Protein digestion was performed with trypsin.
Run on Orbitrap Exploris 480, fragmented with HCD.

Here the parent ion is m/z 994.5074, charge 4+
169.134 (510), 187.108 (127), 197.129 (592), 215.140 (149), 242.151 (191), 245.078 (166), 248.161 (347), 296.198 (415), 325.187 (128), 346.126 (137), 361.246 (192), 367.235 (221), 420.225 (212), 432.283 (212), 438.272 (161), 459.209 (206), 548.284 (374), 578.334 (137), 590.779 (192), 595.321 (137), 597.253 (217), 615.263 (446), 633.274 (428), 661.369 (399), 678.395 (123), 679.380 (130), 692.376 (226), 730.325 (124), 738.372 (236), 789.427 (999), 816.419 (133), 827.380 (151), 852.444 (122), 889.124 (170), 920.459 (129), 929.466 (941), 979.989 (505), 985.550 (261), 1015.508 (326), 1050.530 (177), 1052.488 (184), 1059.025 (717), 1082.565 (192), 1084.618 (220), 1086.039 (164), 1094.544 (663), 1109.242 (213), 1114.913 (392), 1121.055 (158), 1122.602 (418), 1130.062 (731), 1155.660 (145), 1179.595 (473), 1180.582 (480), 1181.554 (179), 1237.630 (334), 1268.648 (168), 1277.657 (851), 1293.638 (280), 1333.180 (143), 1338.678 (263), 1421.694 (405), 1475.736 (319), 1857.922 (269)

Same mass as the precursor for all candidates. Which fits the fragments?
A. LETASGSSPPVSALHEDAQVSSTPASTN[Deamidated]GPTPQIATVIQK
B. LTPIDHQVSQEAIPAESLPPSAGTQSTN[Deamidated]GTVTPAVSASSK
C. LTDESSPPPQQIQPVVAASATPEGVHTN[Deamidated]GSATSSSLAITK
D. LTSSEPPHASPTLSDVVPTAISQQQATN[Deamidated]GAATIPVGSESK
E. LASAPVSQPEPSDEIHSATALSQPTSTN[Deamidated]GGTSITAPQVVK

C: LTDESSPPPQQIQPVVAASATPEGVHTN[Deamidated]GSATSSSLAITK. Compare the matched b and y ions: 0 for A, 1 for B, 28 for C, 3 for D and 0 for E.

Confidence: 90%
Peak identities: 197.13 = b(2)-H2O, 215.14 = b(2), 242.15 = int QI, 245.08 = int DE, 248.16 = y(2), 296.20 = int PVV, 325.19 = int QPV, 346.13 = int TDE, 361.25 = y(3), 367.24 = int PVVA, 420.23 = int PPPQ, 432.28 = y(4), 438.27 = int IQPV, 459.21 = b(4), 548.28 = int PPPQQ, 595.32 = int PQQIQ, 615.26 = b(6)-H2O, 633.27 = b(6), 661.37 = int PPPQQI, 692.38 = int PPQQIQ, 730.33 = b(7), 738.37 = y(15)^2, 816.42 = y(17)^2, 827.38 = b(8), 920.46 = y(19)-H2O^2, 929.47 = y(19)^2, 979.99 = y(20)^2, 1015.51 = y(21)^2, 1052.49 = b(10), 1059.03 = y(22)^2, 1082.57 = y(33)^3, 1086.04 = y(23)-NH3^2, 1094.54 = y(23)^2, 1114.91 = y(34)^3, 1121.06 = y(24)-H2O^2, 1122.60 = y(12), 1130.06 = y(24)^2, 1179.60 = y(25)^2, 1237.63 = y(13), 1268.65 = y(27)-H2O^2, 1277.66 = y(27)^2, 1293.64 = b(12), 1333.18 = y(28)-NH3^2, 1338.68 = y(14), 1421.69 = b(13), 1475.74 = y(15), 1857.92 = y(19)